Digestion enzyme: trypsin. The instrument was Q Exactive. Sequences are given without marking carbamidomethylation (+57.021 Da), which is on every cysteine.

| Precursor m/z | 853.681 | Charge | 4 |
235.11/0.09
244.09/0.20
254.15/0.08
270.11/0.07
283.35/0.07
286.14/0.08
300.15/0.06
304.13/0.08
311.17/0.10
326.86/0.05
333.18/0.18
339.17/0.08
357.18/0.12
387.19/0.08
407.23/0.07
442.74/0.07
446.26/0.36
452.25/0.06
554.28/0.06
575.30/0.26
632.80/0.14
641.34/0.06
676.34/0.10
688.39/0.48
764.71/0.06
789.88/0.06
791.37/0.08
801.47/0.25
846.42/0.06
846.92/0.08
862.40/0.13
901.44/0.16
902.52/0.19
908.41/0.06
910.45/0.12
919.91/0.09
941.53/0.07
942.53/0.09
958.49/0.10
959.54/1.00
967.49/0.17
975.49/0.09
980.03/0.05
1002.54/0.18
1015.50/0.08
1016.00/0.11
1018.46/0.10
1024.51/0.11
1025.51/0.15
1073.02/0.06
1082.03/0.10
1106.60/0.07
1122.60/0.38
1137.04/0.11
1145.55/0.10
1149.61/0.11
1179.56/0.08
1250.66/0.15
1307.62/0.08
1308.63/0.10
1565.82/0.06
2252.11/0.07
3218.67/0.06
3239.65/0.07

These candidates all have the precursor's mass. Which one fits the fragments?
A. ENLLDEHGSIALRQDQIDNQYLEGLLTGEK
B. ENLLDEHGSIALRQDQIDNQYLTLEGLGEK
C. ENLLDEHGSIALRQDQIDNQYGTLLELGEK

ENLLDEHGSIALRQDQIDNQYGTLLELGEK, labeled C. Matched b and y ions: 12 for A, 13 for B and 17 for C.

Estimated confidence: near certain, 99%
Fragment ions: 244.09 b2, 300.15 internal ELG, 333.18 y3, 339.17 b3-H2O, 357.18 b3, 446.26 y4, 452.25 b4-H2O, 575.30 y5, 688.39 y6, 801.47 y7, 846.42 b15++, 846.92 b15++ 13C, 901.44 b16-H2O++, 902.52 y8, 908.41 b8, 910.45 b16++, 941.53 y9-H2O, 959.54 y9, 1015.50 b18-H2O++, 1016.00 b18-NH3++, 1024.51 b18++, 1073.02 b19-NH3++, 1122.60 y10, 1137.04 b20-NH3++, 1145.55 b20++, 1179.56 b11, 1250.66 y11